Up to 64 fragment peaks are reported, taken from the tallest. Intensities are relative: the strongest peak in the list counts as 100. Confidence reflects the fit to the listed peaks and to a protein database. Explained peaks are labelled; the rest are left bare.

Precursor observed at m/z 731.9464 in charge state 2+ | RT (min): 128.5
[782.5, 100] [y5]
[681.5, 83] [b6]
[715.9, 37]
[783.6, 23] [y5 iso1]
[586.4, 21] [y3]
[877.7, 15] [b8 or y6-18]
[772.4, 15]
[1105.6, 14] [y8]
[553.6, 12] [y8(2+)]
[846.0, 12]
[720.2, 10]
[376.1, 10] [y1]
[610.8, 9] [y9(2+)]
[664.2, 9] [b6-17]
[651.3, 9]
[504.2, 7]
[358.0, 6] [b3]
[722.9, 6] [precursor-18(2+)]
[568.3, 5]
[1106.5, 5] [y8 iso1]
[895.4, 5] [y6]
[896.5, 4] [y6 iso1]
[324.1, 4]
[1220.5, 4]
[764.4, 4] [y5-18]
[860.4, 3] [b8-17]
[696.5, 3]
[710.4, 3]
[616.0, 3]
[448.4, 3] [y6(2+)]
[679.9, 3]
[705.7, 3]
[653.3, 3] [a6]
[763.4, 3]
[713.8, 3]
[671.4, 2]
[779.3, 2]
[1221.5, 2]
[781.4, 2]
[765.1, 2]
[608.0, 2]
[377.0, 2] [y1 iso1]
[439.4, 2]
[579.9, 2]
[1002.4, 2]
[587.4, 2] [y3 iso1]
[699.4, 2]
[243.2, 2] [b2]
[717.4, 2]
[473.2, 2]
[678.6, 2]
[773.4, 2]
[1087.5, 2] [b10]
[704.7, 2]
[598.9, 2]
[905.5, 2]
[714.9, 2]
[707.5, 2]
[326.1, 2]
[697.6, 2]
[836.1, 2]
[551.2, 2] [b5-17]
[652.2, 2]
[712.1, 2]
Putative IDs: {"NQDPIIPVPLK(tmt)": "99%"}
Modifications: a TMT 6/10/11-plex tag on K11; Chemical formula: C65[13C]4H116N15[15N]O18; Calculated mass: 1461.8758 Da; Error: +1.7 ppm; Matched intensity: 67%; Backbone bonds with an ion: 6 of 10; Protein's organism: Mus musculus; Observed mass: 1461.878 Da; Residues the ladder does not order: N1-Q2, P4-I5, P7-V8, P9-L10

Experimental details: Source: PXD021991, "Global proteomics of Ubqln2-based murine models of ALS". Organisms in this study: Homo sapiens and Mus musculus. Urea lysis, reduction/alkylation, methanol-chloroform precipitation, LysC/trypsin digestion, TMT10-plex labelling, basic-pH reversed-phase fractionation (12 fractions), nanoLC C18 with SPS-MS3 on an Orbitrap Fusion. Recorded for this sample: material: hippocampus; tmt channels: Ubqln2 knockout and wild type littermates mixed; method: TMT10-plex SPS-MS3, Orbitrap Fusion; fraction: 4. The peptides come from proteins digested with trypsin. Tandem mass spectra were obtained by CID. Low-resolution MS/MS; allow 0.5 m/z on fragment masses.